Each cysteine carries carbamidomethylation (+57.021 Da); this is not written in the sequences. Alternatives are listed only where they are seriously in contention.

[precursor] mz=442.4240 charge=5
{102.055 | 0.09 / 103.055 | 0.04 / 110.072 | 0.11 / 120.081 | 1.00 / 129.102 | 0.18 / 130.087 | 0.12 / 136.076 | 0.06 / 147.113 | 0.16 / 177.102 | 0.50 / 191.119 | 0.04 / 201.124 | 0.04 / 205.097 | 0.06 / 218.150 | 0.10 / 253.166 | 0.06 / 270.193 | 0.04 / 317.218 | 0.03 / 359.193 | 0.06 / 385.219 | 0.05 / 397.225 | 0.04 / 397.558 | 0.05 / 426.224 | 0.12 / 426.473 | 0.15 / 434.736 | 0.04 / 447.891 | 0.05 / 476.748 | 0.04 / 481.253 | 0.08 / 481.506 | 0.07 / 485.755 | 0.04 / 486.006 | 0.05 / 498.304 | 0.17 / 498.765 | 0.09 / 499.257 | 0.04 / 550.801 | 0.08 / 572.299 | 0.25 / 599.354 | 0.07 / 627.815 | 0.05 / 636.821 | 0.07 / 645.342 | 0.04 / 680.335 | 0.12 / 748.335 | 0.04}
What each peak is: imm E (102.055) | imm H (110.072) | imm F (120.081) | y_1-H2O (129.102) | y_1-NH3 (130.087) | y_1 (147.113) | a_2 (177.102) | y_2-NH3 (201.124) | b_2 (205.097) | y_2 (218.150) | internal-IR (270.193) | y_3 (317.218) | internal-RLD (385.219) | y_7-NH3++ (426.224) | y_7++ (434.736) | internal-IRLD (498.304) | y_8++ (498.765) | y_9++ (572.299) | y_10-H2O++ (627.815) | y_10++ (636.821) | y_11++ (680.335)
Likeliest peptide: GFIRLDM(+15.99)SEFQERHEVAK (very high, 99%)
PTMs: oxidation on M7
Chemical formula: C96H150N28O30S
Theoretical neutral mass: 2207.0793 Da
Error: +1.9 ppm
Share of listed intensity explained: 75%
Species: Homo sapiens
Observed mass: 2207.084 Da
Stretches of unproven order: G1-F2, I3-M7, E12-E15

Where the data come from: Species sampled: Homo sapiens. Sample details: method: Q Exactive, LC-MS/MS. The digesting enzyme was trypsin. Fragmentation | HCD.